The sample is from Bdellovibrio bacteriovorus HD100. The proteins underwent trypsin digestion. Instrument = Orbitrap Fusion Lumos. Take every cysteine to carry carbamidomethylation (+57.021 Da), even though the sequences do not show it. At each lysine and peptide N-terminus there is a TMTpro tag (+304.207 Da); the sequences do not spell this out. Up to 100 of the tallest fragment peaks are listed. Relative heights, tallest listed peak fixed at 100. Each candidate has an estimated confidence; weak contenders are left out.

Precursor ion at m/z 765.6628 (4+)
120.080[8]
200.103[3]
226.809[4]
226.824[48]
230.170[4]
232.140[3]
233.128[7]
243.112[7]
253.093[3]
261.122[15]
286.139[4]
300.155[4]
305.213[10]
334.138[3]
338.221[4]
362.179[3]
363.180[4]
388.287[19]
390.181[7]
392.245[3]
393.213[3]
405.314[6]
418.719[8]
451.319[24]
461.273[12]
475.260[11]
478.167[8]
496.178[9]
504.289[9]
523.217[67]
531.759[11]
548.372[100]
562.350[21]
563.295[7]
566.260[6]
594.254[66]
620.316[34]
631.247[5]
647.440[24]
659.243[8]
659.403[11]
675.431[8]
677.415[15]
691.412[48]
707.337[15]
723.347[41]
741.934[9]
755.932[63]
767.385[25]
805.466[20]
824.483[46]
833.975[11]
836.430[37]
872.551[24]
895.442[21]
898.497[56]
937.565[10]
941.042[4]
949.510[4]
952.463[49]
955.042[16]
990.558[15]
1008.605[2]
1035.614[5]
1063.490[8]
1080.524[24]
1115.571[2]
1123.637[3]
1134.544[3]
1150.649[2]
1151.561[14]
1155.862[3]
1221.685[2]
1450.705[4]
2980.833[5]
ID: STDDLLKEVGELAQGGAFGSIMGR 99%
Calculated mass: 3058.6254 Da
Precursor error: -1.1 ppm
Explained intensity: 47%
Cleavages seen: 18 of 23
Neutral mass: 3058.622 Da
Residues the ladder does not order: T2-D4, G16-A17, S20-I21, G23-R24
Peak labels:
immonium F: 120.080
internal-AQ: 200.103
y2+: 232.140
internal-EVG: 286.139
internal-GEL: 300.155
whole tag: 305.213
y3+: 363.180
b1+: 392.245
y11-H2O++: 531.759
internal-KE: 562.350
y5+: 563.295
y6+: 620.316
internal-LKE: 675.431
b7++: 691.412
b4+: 723.347
b8++: 755.932
y7+: 767.385
b9++: 805.466
b10++: 833.975
b5+: 836.430
y9+: 895.442
b11++: 898.497
b6+: 949.510
y10+: 952.463
b12++: 955.042
b13++: 990.558
y11-NH3+: 1063.490
y11+: 1080.524
y12+: 1151.561
y15+: 1450.705